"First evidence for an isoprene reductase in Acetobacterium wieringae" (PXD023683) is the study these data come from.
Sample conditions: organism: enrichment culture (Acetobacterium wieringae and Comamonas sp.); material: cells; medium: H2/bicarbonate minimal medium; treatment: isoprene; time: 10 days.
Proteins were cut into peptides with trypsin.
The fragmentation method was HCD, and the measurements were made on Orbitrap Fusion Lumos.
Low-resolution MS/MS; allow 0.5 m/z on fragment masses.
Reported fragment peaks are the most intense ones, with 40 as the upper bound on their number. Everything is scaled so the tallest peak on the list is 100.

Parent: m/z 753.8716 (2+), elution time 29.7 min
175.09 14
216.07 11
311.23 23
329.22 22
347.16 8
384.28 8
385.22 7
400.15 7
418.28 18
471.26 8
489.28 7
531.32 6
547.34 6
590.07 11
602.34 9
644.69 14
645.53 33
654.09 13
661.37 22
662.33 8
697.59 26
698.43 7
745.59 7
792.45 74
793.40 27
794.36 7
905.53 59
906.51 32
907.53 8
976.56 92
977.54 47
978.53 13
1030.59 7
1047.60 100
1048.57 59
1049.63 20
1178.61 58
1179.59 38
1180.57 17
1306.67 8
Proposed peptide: LSQMAAIMNEKDR (almost certain, 99%)
Calculated mass: 1505.7330 Da; Mass error: -2.9 ppm; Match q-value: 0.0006; Observed mass: 1505.729 Da
Fragment matches: y1 (175.09) | b3-H2O (311.23) | b3 (329.22) | y3-H2O (400.15) | y3 (418.28) | b5 (531.32) | y4 (547.34) | y10^2 (590.07) | b6 (602.34) | y11^2 (654.09) | y5 (661.37) | y5 iso1 (662.33) | y12^2 (697.59) | y6 (792.45) | y6 iso1 (793.40) | y7 (905.53) | y7 iso1 (906.51) | y8 (976.56) | y8 iso1 (977.54) | y9-NH3 (1030.59) | y9 (1047.60) | y9 iso1 (1048.57) | y10 (1178.61) | y10 iso1 (1179.59) | y11 (1306.67)